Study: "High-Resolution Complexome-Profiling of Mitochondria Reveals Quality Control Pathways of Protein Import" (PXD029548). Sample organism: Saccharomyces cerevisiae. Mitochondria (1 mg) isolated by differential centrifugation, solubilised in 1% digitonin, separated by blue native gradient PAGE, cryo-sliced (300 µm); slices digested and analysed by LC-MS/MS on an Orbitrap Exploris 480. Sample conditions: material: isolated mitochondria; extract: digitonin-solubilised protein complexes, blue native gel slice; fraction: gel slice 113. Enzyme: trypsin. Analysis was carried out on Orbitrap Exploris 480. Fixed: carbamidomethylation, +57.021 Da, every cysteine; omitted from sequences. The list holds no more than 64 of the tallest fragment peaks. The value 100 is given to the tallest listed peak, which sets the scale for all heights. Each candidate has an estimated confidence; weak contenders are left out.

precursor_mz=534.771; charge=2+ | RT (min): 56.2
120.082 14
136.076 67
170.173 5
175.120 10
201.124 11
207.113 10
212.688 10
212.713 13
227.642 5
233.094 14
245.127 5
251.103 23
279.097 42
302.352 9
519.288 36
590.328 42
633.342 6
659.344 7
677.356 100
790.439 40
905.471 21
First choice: YDISAGSISR
Est. probability: 99%
Modified residues: none
Calculated monoisotopic mass: 1067.5247 Da
Protein's organism: Saccharomyces cerevisiae
Neutral mass: 1067.527 Da
Termini: one end was not made by the enzyme
Stretches of unproven order: G6-S9
What each peak is: Y immonium = 136.08; y1 = 175.12; int(IS) = 201.12; y2-17 = 245.13; a2 = 251.10; b2 = 279.10; y5 = 519.29; y6 = 590.33; y7-18 = 659.34; y7 = 677.36; y8 = 790.44; y9 = 905.47